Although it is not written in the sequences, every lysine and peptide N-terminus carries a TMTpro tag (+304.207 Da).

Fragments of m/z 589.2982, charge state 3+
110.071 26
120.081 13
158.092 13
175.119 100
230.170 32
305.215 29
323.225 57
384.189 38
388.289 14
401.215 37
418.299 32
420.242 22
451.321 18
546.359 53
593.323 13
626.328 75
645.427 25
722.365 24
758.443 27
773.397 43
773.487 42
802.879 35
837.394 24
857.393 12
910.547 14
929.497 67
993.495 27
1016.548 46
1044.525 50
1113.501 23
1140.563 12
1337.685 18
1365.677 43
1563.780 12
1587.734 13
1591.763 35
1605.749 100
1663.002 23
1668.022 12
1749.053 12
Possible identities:
1. SNSEDRFPQPER: 0.99
Modifications: only the fixed ones; Elemental formula: C68[13C]7H117N21[15N]2O26; Theoretical neutral mass: 1764.8716 Da; Bonds covered: 7 of 11; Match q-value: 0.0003; Taxon: Mus musculus
Fragment assignments:
* 120.081 = imm. F
* 158.092 = y(1)-NH3
* 175.119 = y(1)
* 305.215 = tag ion
* 384.189 = y(3)-NH3
* 401.215 = y(3)
* 593.323 = b(3)
* 626.328 = y(5)
* 722.365 = b(4)
* 773.397 = y(6)
* 837.394 = b(5)
* 929.497 = y(7)
* 993.495 = b(6)
* 1044.525 = y(8)
* 1140.563 = b(7)
* 1337.685 = a(9)
* 1365.677 = b(9)
* 1563.780 = a(11)
* 1591.763 = b(11)

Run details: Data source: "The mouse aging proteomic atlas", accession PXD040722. The analysed material came from Mus musculus. Experimental condition: strain: C57BL/6J; genotype: wild type; mixed in run: ages 6, 15, 24 and 30 months. Digest: trypsin. Instrument: Orbitrap Fusion Lumos.